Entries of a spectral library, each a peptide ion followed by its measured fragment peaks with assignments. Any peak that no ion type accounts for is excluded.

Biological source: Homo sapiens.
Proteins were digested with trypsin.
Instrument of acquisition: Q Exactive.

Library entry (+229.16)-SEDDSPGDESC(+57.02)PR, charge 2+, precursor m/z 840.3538
158.09	34 "y1-NH3",
175.12	44 "y1",
230.17	69 "cleaved tag",
255.15	73 "y2-NH3",
272.17	36 "y2",
317.20	25 "b1",
519.24	35 "y4",
561.27	31 "b3",
648.28	93 "y5",
676.30	100 "b4",
735.34	24 "a5",
763.33	34 "b5",
917.38	28 "y8",
1004.41	73 "y9",
1032.43	25 "b8"
Match confidence: 99%

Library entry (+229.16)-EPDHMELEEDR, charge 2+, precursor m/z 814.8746
110.07	36 "imm(H)",
112.09	8 "imm(R-NH3)",
158.09	18 "y1-NH3",
175.12	100 "y1",
230.17	95 "cleaved tag",
253.09	8 "internal DH",
269.11	11 "internal HM",
273.12	8 "y2-NH3",
290.15	24 "y2",
331.22	51 "a1",
350.15	15 "internal PDH",
359.21	55 "b1",
380.14	9 "internal HME-H2O",
398.15	8 "internal HME",
419.19	11 "y3",
420.20	11 "b5²⁺",
484.72	23 "b6²⁺",
571.29	62 "b3",
610.23	15 "internal PDHME",
661.32	22 "y5",
708.35	16 "b4",
839.39	8 "b5",
921.40	12 "y7",
968.43	8 "b6",
1058.45	62 "y8",
1270.53	35 "y10"
Match confidence: 99%